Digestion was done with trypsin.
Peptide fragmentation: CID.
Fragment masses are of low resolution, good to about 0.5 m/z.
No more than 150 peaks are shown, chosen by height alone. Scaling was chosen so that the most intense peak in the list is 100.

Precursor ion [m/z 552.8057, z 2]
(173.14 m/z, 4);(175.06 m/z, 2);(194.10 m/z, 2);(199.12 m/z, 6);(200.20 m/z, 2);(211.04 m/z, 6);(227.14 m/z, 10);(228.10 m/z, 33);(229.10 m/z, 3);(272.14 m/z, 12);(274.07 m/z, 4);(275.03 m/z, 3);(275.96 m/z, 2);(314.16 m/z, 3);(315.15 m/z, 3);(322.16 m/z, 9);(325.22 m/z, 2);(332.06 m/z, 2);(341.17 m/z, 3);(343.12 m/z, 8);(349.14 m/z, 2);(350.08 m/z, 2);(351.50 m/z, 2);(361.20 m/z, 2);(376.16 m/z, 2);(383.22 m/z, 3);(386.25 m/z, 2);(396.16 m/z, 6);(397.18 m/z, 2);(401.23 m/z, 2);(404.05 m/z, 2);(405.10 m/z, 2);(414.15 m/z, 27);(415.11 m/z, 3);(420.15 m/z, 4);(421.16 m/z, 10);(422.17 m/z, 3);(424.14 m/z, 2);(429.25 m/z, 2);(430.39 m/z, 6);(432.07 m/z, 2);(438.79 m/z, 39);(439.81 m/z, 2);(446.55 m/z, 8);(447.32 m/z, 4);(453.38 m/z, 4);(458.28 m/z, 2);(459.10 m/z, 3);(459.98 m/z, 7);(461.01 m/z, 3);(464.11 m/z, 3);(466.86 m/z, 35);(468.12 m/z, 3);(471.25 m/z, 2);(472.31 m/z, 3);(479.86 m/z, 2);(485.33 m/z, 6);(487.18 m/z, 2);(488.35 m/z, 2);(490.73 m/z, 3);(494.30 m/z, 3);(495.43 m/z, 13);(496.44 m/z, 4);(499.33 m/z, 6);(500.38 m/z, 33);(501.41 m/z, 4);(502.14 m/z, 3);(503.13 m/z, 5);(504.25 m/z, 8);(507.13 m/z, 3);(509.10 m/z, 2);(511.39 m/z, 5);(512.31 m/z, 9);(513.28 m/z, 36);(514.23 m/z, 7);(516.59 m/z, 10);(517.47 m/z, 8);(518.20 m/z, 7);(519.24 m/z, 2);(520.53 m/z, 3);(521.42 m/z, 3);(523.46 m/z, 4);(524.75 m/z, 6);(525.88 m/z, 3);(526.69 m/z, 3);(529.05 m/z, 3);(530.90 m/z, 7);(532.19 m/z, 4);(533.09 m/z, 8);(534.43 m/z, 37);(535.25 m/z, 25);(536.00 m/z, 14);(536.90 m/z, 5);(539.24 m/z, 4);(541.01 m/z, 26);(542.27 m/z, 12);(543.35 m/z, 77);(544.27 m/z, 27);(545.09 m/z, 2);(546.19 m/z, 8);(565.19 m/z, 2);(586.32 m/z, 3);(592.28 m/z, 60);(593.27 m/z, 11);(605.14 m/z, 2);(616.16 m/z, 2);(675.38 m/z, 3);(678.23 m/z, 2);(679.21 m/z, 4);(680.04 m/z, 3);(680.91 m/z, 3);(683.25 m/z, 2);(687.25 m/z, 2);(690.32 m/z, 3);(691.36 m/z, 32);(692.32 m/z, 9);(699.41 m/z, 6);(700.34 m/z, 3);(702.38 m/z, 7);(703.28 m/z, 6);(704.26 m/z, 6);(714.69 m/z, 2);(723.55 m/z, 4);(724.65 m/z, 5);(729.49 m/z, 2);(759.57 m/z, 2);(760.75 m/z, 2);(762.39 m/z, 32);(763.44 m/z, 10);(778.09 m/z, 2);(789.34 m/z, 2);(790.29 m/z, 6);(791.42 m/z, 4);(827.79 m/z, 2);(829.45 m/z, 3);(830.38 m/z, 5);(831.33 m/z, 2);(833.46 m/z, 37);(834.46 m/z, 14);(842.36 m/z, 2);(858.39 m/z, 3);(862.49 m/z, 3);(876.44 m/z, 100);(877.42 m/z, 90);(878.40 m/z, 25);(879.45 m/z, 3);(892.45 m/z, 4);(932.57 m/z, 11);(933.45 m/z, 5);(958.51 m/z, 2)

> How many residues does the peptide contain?
12 residues.

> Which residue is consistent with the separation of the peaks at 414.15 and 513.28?
They sit 99.13 apart, and that matches valine (V) (residue mass 99.07).

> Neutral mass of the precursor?
It is 1103.597 Da, since (m/z − 1.00728) × 2 gives that value.

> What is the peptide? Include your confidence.
TAVAAVPYGGAK
Confidence: very high, 99%
Runners-up: none found

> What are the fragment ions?
y6: 592.28
y7 +V: 691.36
y8 +A: 762.39
y9 +A: 833.46
y10 +V: 932.57
y10++: 466.86
b2 +TA: 173.14
b3 +V: 272.14
b4 +A: 343.12
b5 +A: 414.15
b6 +V: 513.28
b9 +PYG: 830.38
b11 +GA: 958.51
y4-H2O: 314.16
b5-H2O: 396.16
a5: 386.25
y5 or b6-H2O: 495.43
b5-H2O 13C: 397.18
b5 13C: 415.11
b6 13C: 514.23
y6 13C: 593.27
y7 13C: 692.32
y8 13C: 763.44
b9 13C: 831.33
y9 13C: 834.46
y10 13C: 933.45